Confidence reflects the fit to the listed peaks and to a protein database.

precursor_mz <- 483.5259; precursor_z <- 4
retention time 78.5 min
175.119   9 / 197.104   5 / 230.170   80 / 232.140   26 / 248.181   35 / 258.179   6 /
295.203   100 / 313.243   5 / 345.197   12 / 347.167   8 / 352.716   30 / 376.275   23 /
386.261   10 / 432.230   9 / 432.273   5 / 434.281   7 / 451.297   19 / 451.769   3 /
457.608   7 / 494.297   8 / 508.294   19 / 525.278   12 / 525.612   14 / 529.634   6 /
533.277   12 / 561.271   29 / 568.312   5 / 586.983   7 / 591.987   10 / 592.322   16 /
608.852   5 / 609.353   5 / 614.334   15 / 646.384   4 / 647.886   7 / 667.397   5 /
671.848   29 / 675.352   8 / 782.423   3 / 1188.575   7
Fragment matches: 295.203 [y3 2+], 230.170 [whole tag], 352.716 [y4 2+], 561.271 [b3], 671.848 [b8 2+], 376.275 [y1], 508.294 [b5 2+], 614.334 [b7 2+], 533.277 [a3], 345.197 [b1], 432.230 [b2], 457.608 [y8 3+], 258.179 [y2-NH3 2+], 529.634 [y10 3+], 667.397 [int PK(tmt)PD], 782.423 [int PK(tmt)PDD]
Best hit: (tmt)-DSEPK(tmt)PDDGRK(tmt) [0.99]
Mods: a TMT 6/10/11-plex tag on the N-terminus, a TMT 6/10/11-plex tag on K5 and a TMT 6/10/11-plex tag on K11; Mass error: +0.9 ppm; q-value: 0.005; Protein match: Kinase D-interacting substrate of 220 kDa (KIDINS220, Q9ULH0); Residues: 1438-1448; Organism: Homo sapiens; Residues whose order the peaks leave open: P4-K5, P6-D7, G9-R10

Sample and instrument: The sample is from Homo sapiens. Sample conditions: material: lung tissue; clinical group: never-smoker lung adenocarcinoma without EGFR or ALK alteration; extract: tryptic peptides, high-pH reversed-phase fraction, global proteome; fraction: 23. Peptides were generated by digestion with trypsin. Note that the data were acquired on Q Exactive with HCD fragmentation.